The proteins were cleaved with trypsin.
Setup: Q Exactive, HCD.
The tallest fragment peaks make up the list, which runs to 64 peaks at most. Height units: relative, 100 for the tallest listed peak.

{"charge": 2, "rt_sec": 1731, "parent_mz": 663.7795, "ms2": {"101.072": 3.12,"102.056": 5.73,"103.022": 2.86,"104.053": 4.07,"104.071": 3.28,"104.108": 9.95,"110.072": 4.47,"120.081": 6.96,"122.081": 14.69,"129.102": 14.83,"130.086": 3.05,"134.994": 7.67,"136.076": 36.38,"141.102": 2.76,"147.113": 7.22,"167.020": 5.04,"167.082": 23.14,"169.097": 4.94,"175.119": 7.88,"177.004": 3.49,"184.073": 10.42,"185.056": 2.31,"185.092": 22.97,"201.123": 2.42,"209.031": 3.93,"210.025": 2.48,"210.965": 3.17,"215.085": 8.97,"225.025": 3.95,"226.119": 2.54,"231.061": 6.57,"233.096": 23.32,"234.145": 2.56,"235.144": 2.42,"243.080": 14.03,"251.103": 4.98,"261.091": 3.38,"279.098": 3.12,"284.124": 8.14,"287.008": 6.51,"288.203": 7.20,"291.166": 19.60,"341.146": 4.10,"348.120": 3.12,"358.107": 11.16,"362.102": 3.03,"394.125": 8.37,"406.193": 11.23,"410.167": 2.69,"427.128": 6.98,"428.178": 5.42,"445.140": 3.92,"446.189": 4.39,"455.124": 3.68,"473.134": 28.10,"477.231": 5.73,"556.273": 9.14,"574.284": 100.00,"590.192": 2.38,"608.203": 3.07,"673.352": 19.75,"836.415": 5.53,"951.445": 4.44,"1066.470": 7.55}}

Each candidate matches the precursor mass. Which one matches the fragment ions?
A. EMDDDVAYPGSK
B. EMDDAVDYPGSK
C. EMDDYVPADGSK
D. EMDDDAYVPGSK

C, EMDDYVPADGSK. The b and y ion matches total 7 for A, 7 for B, 11 for C and 7 for D.

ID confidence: 99%
Identified fragments:
102.056: a1
104.053: imm(M)
129.102: y1-H2O
130.086: y1-NH3
136.076: imm(Y)
141.102: internal PA-CO
147.113: y1
169.097: internal PA
231.061: internal DD
233.096: a2
234.145: y2
243.080: b2-H2O
251.103: internal DY-CO
261.091: b2
279.098: internal DY
284.124: internal PAD
291.166: y3
341.146: internal PADG
348.120: a3
358.107: b3-H2O
362.102: internal MDD
394.125: internal DDY
406.193: y4
428.178: internal PADGS
473.134: b4-H2O
477.231: y5
556.273: y6-H2O
574.284: y6
673.352: y7
836.415: y8
951.445: y9
1066.470: y10